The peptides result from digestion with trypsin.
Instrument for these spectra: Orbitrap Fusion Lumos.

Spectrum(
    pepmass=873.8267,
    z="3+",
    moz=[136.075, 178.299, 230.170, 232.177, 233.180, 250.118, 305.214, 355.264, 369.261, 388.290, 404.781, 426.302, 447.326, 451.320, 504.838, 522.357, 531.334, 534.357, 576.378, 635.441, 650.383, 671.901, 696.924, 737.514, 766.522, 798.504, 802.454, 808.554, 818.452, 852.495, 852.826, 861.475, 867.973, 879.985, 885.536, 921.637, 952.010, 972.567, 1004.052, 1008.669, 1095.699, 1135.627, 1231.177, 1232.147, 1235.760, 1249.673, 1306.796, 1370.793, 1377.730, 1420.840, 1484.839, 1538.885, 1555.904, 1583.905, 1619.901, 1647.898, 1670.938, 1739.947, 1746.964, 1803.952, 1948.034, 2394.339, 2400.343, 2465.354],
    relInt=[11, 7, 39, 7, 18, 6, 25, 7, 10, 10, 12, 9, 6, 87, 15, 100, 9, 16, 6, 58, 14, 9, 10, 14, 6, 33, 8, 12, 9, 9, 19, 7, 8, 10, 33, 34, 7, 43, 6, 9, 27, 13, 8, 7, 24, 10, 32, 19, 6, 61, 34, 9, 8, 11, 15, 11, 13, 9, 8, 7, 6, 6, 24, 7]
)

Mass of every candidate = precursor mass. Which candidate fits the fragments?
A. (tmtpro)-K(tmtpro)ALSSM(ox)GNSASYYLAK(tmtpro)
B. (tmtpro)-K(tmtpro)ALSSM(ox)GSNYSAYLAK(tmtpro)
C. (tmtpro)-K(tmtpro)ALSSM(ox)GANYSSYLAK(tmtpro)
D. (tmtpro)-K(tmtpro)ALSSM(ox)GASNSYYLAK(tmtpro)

C. Match counts for b and y ions: 14 for A, 14 for B, 22 for C and 16 for D.

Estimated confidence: 99%
Annotation: 136.075 Y immonium, 305.214 cleaved tag, 369.261 b1 2+, 404.781 b2 2+, 451.320 y1, 504.838 b4 2+, 522.357 y2, 635.441 y3, 650.383 b7 2+, 737.514 b1, 798.504 y4, 808.554 b2, 852.495 precursor-CH4SO 3+, 852.826 precursor-CH4SO 3+ iso1, 867.973 b11 2+, 885.536 y5, 921.637 b3, 972.567 y6, 1008.669 b4, 1095.699 b5, 1135.627 y7, 1235.760 b7-CH4SO, 1249.673 y8, 1306.796 b8-CH4SO, 1370.793 b8, 1377.730 y10, 1420.840 b9-CH4SO, 1484.839 b9, 1583.905 b10-CH4SO, 1619.901 a10, 1647.898 b10, 1670.938 b11-CH4SO, 1803.952 b12-H2O